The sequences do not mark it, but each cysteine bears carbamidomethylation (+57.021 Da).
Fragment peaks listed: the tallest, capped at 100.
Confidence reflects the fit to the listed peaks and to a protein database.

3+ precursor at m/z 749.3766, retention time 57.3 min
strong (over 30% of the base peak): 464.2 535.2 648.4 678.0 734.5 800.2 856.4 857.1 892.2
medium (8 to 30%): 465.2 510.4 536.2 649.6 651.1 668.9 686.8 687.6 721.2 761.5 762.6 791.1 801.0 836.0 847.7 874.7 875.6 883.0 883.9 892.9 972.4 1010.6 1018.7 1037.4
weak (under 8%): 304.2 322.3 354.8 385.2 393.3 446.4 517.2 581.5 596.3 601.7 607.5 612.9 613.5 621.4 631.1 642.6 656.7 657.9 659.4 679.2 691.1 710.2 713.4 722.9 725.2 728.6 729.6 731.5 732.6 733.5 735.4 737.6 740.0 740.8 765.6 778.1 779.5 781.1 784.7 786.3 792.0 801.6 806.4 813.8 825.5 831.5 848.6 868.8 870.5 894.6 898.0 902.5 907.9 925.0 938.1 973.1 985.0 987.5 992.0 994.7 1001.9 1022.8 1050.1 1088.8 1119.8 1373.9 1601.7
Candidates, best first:
1. HSGVEPTADTYTLLLLACER: almost certain
Elemental formula: C97H156N26O33S
Monoisotopic mass: 2245.1049 Da
Error: +1.4 ppm
Explained intensity: 63%
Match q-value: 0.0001
Protein match: Kinetoplast ribosomal PPR-repeat containing protein 3 (TB927.1.1160, Q4GZA2)
Position in protein: 423-442
Peak annotations:
m/z 304.2: y2
m/z 464.2: y3
m/z 465.2: y3 isotope
m/z 510.4: b5
m/z 517.2: y4-H2O
m/z 535.2: y4
m/z 536.2: y4 isotope
m/z 607.5: b6
m/z 648.4: y5
m/z 649.6: y5 isotope
m/z 678.0: b13-H2O++
m/z 686.8: b13++
m/z 734.5: y12++
m/z 761.5: y6
m/z 762.6: y6 isotope
m/z 779.5: b8
m/z 791.1: b15-H2O++
m/z 800.2: b15++
m/z 847.7: b16-H2O++
m/z 856.4: b16++
m/z 874.7: y7
m/z 875.6: y7 isotope
m/z 883.0: b17-H2O++
m/z 892.2: b17++
m/z 972.4: b18++
m/z 1088.8: y9

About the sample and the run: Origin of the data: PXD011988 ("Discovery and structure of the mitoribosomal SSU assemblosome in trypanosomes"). Organism: Trypanosoma brucei brucei TREU927. Conditions of this sample: strain: TREU927; material: affinity-purified mitoribosomal small subunit assembly intermediate. Peptides were produced with trypsin as the protease. The measurements were made on LTQ Orbitrap Elite. Fragments were measured at unit resolution, so match them within 0.5 m/z.